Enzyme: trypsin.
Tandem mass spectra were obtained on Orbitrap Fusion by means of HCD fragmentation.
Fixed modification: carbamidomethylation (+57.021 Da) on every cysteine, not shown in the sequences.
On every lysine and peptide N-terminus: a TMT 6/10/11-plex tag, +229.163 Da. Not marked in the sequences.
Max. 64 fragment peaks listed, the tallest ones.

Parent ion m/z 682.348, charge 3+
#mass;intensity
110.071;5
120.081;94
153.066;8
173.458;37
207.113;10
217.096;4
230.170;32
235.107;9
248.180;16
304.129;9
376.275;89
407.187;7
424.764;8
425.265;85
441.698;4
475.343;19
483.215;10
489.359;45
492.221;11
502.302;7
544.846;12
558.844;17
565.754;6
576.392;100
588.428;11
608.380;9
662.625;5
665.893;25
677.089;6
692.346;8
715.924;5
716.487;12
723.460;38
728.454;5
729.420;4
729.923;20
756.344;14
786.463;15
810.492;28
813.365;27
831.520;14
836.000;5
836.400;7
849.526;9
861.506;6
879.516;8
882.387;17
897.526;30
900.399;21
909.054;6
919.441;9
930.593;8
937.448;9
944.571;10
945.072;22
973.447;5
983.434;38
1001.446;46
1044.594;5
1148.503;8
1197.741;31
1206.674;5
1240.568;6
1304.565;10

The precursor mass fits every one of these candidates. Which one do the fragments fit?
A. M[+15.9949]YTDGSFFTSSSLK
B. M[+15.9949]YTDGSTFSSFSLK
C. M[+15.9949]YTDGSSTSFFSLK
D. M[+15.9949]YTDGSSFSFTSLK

(B)
The b and y ion matches total 6 for A, 12 for B, 7 for C and 6 for D.

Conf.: 99%
Assigned peaks: 120.081 = immonium F | 207.113 = internal FS-CO | 217.096 = internal FS-H2O | 230.170 = tag ion | 235.107 = internal FS | 376.275 = y1 | 489.359 = y2 | 576.392 = y3 | 692.346 = b4-CH4SO | 723.460 = y4 | 756.344 = b4 | 810.492 = y5 | 813.365 = b5 | 836.400 = b6-CH4SO | 879.516 = y6-H2O | 882.387 = b6-H2O | 897.526 = y6 | 900.399 = b6 | 937.448 = b7-CH4SO | 973.447 = a7 | 983.434 = b7-H2O | 1001.446 = b7 | 1044.594 = y7 | 1148.503 = b8 | 1304.565 = b10-H2O
Probable co-eluting peptide: FKDPGLVDQLVK, 3+, precursor 682.76. Ions: 475.343 = y2 | 588.428 = y3 | 716.487 = y4 | 831.520 = y5 | 849.526 = b3 | 1197.741 = y9